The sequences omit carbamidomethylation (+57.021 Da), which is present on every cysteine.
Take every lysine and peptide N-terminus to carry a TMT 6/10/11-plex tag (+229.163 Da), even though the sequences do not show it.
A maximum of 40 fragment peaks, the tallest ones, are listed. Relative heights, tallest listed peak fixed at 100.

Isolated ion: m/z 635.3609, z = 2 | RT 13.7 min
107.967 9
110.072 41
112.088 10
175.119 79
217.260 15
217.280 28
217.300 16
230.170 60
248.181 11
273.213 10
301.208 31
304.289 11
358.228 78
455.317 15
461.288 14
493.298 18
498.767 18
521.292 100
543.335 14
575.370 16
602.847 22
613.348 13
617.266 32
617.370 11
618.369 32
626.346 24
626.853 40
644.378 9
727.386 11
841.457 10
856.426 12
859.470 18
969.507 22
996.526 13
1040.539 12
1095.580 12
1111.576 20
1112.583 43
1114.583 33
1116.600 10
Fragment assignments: 110.07 immonium H | 112.09 immonium R-NH3 | 175.12 y1 | 230.17 intact tag | 273.21 a1 | 301.21 b1 | 498.77 b7++ | 543.34 b3 | 626.35 y5 | 626.85 precursor-NH3++ | 644.38 b4 | 727.39 y6 | 841.46 b6-H2O | 856.43 y7 | 859.47 b6 | 969.51 y8 | 996.53 b7 | 1095.58 b8
Best candidate: ALETNTHVR (firm, 99%)
Formula: C51[13C]4H93N16[15N]O17
Calculated mass: 1268.7040 Da
Share of listed intensity explained: 44%
Bonds covered: 7 of 8
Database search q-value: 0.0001
From protein: Tropomodulin-2 (Tmod2, P70566)
Position in protein: 221-229
Taxon: Rattus norvegicus
Order not shown by the fragments: N5-T6

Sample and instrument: The sample comes from Rattus norvegicus. The sample: material: adenohypophysis; multiplexed conditions: negative control and GnRH (gonadorelin) treated. enzyme=trypsin. Fragment spectra were generated by HCD and measured on Q Exactive HF.